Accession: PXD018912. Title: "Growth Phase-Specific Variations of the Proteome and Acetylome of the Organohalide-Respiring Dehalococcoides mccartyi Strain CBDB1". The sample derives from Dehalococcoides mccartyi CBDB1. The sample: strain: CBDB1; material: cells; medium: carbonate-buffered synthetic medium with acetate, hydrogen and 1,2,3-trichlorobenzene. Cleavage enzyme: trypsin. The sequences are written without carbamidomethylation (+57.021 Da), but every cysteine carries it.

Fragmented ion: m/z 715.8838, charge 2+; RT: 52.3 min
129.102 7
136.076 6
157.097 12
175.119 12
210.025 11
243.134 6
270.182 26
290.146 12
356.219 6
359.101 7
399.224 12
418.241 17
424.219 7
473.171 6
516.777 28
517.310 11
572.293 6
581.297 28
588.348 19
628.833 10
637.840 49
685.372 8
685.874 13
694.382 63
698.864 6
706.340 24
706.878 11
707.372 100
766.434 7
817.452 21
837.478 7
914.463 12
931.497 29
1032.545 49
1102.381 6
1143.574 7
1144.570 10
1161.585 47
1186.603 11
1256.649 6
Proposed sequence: (+43.01)-LLETNTQAVKDR
How sure: 75%
Not ruled out: none
Measured neutral mass: 1429.753 Da
Fragment annotation:
707.37 parent-NH3²⁺
637.84 y11²⁺
1032.55 y9
1161.59 y10
931.50 y8
581.30 y10²⁺
516.78 y9²⁺
270.18 b2
817.45 y7
588.35 y5
418.24 y3
290.15 y2
399.22 b3
914.46 b8
175.12 y1
157.10 b1
517.31 y4
706.88 parent-H2O²⁺
1144.57 y10-NH3
628.83 b11²⁺
129.10 a1
1143.57 y10-H2O
1256.65 b11
243.13 LE internal
572.29 y10-H2O²⁺